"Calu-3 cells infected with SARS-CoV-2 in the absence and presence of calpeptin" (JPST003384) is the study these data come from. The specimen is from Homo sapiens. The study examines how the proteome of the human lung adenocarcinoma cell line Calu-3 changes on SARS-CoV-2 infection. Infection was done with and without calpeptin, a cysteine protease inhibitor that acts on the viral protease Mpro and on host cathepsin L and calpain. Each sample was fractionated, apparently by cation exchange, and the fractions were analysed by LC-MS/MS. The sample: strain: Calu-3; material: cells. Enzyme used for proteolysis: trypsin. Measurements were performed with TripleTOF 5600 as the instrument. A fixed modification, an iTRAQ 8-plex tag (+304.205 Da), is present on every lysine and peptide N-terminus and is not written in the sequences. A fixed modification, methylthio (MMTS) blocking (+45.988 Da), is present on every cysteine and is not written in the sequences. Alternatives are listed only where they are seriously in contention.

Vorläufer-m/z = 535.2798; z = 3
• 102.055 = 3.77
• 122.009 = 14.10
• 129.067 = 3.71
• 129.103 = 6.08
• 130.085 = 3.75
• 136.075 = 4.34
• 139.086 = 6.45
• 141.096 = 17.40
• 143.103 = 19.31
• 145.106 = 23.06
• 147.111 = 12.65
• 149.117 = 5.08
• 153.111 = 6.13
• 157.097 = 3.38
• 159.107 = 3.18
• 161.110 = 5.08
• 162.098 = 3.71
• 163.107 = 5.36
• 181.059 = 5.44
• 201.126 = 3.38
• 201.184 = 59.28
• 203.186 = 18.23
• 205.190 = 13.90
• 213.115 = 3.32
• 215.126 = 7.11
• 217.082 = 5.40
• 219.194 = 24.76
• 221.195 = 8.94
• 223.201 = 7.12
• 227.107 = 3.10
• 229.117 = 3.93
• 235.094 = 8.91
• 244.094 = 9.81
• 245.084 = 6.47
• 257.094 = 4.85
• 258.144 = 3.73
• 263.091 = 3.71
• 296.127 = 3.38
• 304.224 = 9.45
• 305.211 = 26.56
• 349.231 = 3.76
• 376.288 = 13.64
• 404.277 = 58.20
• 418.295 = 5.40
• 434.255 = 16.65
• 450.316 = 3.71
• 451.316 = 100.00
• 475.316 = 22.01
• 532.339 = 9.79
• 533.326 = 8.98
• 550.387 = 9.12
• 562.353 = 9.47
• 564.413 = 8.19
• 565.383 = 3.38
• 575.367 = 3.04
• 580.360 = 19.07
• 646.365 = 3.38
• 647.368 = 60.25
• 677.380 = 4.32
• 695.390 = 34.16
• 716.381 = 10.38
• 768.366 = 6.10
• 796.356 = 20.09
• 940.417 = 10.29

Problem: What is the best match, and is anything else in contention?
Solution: VAGDCLDEK
Est. probability: 0.99

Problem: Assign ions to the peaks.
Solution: 451.316: y_1, 647.368: b_4, 404.277: b_1, 695.390: y_3, 305.211: intact tag, 475.316: b_2, 796.356: b_5, 580.360: y_2, 376.288: a_1, 244.094: AGD internal, 532.339: b_3, 562.353: y_2-18, 768.366: a_5, 677.380: y_3-18, 229.117: LD internal, 102.055: E immonium, 129.067: AG internal

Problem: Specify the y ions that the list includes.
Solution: y1, y2 and y3.

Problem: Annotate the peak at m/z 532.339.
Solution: m/z: 532.339 | Ion: b_3 | Description: the first 3 residues (VAG), charge 1+